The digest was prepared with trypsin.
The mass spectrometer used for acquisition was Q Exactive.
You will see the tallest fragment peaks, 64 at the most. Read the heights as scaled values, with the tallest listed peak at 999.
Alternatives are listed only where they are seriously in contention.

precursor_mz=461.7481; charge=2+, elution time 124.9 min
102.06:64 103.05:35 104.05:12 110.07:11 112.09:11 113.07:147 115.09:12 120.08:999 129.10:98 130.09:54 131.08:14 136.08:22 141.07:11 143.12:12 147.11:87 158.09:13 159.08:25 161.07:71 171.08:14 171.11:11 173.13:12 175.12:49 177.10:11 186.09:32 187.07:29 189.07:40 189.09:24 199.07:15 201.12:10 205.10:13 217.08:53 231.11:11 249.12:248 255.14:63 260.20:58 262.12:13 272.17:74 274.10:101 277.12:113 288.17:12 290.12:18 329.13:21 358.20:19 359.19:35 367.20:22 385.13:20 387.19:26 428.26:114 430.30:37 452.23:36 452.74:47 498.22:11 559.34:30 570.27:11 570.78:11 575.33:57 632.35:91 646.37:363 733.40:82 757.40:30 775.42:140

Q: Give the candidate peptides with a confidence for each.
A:
  FESEGLLK (99%)

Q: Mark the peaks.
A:
imm. E: 102.06
imm. F: 120.08
y(1)-H2O: 129.10
y(1)-NH3: 130.09
int(GL-CO): 143.12
y(1): 147.11
int(EG-CO): 159.08
int(GL): 171.11
int(EG): 187.07
int(ES-CO): 189.09
int(ES-H2O): 199.07
int(ES): 217.08
a(2): 249.12
y(2): 260.20
int(SEG): 274.10
b(2): 277.12
int(SEGL): 387.19
y(4): 430.30
p-H2O^2: 452.74
y(5): 559.34
y(6): 646.37
y(7)-H2O: 757.40
y(7): 775.42